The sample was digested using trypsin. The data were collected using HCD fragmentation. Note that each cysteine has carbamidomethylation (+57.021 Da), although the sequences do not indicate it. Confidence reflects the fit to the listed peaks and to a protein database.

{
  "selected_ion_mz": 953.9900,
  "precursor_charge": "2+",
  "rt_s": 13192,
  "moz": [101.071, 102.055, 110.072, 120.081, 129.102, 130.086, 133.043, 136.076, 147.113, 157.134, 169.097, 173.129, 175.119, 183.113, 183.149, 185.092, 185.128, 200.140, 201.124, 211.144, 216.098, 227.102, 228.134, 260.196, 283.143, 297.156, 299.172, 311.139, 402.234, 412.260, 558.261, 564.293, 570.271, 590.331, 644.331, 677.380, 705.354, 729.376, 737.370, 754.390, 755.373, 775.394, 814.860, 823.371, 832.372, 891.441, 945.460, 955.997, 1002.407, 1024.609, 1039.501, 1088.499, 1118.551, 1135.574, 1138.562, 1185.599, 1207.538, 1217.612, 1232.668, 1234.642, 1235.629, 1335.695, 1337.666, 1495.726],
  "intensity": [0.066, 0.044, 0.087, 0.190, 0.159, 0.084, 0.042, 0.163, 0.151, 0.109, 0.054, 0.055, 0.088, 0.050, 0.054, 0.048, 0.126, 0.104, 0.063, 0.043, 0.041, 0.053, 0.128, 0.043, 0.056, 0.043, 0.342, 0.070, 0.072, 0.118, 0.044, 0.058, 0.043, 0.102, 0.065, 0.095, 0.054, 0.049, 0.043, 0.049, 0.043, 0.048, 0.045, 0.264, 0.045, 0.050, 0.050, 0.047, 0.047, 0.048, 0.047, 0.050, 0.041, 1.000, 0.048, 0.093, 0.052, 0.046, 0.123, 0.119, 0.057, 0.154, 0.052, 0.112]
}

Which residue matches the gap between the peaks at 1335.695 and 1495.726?
The difference is 160.031, which corresponds to cysteine (C) with carbamidomethylation, residue mass 160.031.

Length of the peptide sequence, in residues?
Residue count: 17.

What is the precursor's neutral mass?
1905.965 Da, from (m/z − 1.00728) × 2.

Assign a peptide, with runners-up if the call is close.
AINLCTVPFSVDLQSSR
Posterior probability: 99%

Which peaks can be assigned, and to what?
  175.119 y1
  590.331 y5
  705.354 y6
  1135.574 y10
  1234.642 y11
  1335.695 y12
  1495.726 y13
  185.128 b2
  299.172 b3
  412.260 b4
  1118.551 y10-NH3
  1217.612 y11-NH3
  754.390 b7-H2O
  755.373 b7-NH3
  1185.599 b11-NH3
  157.134 a2
  173.129 int. TV-CO
  183.113 int. TV-H2O
  200.140 int. IN-CO
  201.124 int. TV
  216.098 int. QS
  228.134 int. IN
  101.071 imm Q
  120.081 imm F
  133.043 imm C(cam)

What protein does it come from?
Guanine nucleotide exchange factor subunit RIC1 (RIC1, Q4ADV7), residues 178 to 194.

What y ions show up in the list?
y1, y5, y6, y10, y11, y12 and y13.

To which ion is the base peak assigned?
m/z: 1135.574 | Ion: y10 | Description: the last 10 residues (PFSVDLQSSR), charge 1+

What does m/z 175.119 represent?
Identity of m/z 175.119: y1 - the last residue (R), charge 1+.